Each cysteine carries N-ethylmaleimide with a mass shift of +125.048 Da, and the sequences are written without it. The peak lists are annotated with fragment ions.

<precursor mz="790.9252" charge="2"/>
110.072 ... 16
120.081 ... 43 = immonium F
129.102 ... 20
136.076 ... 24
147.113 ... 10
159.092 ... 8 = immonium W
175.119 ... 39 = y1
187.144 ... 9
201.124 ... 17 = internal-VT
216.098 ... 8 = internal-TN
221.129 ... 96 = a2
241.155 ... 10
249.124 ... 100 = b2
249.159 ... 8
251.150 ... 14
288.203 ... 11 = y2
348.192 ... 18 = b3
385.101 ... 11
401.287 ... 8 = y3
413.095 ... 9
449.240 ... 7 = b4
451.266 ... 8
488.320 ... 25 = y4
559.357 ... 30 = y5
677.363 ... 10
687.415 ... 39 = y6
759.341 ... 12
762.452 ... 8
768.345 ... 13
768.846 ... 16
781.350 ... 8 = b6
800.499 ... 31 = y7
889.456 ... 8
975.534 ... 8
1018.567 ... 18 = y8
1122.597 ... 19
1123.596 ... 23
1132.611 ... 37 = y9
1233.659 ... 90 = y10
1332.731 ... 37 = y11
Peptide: TFVTNW(+31.99)LQASLLR
Confidence: highly likely, 90%
Modifications: dioxidation on W6
Formula: C72H113N19O21
Error: +0.0 ppm
Intensity explained: 72%
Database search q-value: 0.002
Order not fixed by the main ion series: T1-F2

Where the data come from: Taxonomy: Drosophila melanogaster. Experimental condition: strain: S2R+; material: cells; genotype: control knockdown (lacZ dsRNA). For digestion, trypsin was used. The peptide ions were fragmented by HCD; the mass spectrometer was Q Exactive Plus.